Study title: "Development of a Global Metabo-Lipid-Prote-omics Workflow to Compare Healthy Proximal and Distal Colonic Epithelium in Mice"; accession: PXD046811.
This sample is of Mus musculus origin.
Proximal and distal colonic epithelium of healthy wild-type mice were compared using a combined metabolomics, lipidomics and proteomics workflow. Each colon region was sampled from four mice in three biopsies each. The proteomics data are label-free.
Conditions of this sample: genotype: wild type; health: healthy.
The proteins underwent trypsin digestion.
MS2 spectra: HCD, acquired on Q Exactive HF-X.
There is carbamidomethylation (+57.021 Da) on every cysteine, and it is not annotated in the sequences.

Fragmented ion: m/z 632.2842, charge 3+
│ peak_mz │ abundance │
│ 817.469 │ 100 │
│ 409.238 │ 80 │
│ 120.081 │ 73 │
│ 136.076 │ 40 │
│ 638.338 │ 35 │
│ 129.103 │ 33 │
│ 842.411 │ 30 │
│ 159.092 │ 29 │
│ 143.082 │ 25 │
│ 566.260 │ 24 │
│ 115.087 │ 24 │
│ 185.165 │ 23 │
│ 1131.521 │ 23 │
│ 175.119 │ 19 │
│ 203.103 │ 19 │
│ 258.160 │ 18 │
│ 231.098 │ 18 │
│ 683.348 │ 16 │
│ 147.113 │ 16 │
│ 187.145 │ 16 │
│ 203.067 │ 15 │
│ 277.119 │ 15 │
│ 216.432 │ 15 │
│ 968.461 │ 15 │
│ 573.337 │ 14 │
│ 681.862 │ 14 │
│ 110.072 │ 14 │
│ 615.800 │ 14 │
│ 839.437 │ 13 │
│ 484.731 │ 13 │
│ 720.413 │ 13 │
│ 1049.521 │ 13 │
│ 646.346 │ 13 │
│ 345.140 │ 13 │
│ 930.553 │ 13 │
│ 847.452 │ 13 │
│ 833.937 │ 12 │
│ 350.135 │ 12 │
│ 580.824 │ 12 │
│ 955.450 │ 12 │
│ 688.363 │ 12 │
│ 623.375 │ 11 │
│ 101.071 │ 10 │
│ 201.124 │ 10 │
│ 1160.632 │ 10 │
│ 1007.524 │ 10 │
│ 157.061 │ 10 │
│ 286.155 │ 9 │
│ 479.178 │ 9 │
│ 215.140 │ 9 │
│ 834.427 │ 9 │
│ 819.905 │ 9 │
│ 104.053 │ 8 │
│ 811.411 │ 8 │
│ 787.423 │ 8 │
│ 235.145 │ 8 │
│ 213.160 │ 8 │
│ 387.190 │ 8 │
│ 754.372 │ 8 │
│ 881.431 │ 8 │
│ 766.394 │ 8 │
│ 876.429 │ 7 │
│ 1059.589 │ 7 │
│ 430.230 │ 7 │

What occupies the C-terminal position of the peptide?
That is arginine (R).

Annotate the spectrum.
y(1)	175.119
y(5)	638.338
y(6)	766.394
y(7)	881.431
y(8)	968.461
y(8)(2+)	484.731
y(9)	1131.521
y(9)(2+)	566.260
y(10)(2+)	615.800
b(2)	203.067
b(3)	350.135
b(4)	479.178
y(2)-NH3	286.155
immonium Q	101.071
immonium H	110.072
immonium F	120.081
immonium Y	136.076
immonium W	159.092

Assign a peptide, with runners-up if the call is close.
- SDFEWVYSDQPHTQR (99%)